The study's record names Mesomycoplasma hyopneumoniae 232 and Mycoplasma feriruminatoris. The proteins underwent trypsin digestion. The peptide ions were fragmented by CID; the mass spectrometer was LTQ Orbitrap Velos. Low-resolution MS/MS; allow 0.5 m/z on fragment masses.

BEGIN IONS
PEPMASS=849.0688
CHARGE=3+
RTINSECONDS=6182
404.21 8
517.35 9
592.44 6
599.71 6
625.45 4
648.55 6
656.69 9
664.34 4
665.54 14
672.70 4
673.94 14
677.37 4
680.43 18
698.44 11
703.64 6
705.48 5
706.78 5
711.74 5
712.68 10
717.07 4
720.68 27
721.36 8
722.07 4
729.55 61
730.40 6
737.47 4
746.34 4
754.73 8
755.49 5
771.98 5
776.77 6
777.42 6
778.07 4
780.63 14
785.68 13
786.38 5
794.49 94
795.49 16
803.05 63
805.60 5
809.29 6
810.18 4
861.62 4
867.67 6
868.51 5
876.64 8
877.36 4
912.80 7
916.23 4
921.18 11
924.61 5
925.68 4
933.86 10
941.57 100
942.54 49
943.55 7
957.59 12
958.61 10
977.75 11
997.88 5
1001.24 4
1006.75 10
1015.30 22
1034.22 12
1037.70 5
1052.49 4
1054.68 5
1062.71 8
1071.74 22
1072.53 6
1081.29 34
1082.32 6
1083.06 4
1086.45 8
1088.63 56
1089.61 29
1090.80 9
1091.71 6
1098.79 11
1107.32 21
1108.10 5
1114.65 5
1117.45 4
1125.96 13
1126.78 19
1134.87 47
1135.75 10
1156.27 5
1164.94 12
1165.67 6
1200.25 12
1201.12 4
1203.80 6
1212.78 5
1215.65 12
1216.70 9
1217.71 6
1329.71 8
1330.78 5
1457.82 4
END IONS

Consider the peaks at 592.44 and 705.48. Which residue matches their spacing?
With a residue mass of 113.08, leucine or isoleucine (L/I) matches the gap of 113.04.

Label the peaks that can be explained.
404.21,y(4)
517.35,y(5)
592.44,b(5)
665.54,b(11)(2+)
680.43,y(6)
705.48,b(6)
729.55,b(12)(2+)
794.49,y(7)
795.49,y(7) iso1
803.05,b(13)(2+)
876.64,b(14)(2+)
921.18,y(15)(2+)
933.86,b(15)(2+)
941.57,y(8)
942.54,y(8) iso1
977.75,y(16)(2+)
1015.30,b(16)(2+)
1034.22,y(17)(2+)
1062.71,b(17)-H2O(2+)
1071.74,b(17)(2+)
1086.45,b(9)
1088.63,y(9)
1089.61,y(9) iso1
1107.32,b(18)(2+)
1134.87,y(19)(2+)
1164.94,b(19)(2+)
1200.25,b(20)(2+)
1215.65,b(10)
1329.71,b(11)
1457.82,b(12)

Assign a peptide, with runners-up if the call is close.
NYSNLLHEDENQFFNYLADAK [probable]

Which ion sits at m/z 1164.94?
It is b(19)(2+) at m/z 1164.94: the first 19 residues (NYSNLLHEDENQFFNYLAD), charge 2+.

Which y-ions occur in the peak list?
y4, y5, y6, y7, y8, y9, y15, y16, y17 and y19.